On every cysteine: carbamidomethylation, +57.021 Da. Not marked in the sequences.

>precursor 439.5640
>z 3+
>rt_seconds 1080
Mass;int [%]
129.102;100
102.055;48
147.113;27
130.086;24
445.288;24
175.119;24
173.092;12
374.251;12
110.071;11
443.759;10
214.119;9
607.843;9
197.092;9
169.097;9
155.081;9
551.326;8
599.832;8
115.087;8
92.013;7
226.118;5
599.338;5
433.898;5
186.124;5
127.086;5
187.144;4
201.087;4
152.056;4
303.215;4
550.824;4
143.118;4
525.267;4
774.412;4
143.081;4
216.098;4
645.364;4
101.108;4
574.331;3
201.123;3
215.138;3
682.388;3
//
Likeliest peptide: EADKVEAEAAKR 0.99
Calculated monoisotopic mass: 1315.6732 Da
Bonds covered: 8 of 11
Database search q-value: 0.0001
Observed mass: 1315.670 Da
Marked peaks: 101.108 -> K immonium; 102.055 -> a1; 173.092 -> a2; 175.119 -> y1; 201.087 -> b2; 303.215 -> y2; 374.251 -> y3; 445.288 -> y4; 525.267 -> b5-H2O; 574.331 -> y5; 645.364 -> y6; 774.412 -> y7

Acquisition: Sample origin: Phaeocystis antarctica. The digestion used trypsin. MS used: Q Exactive.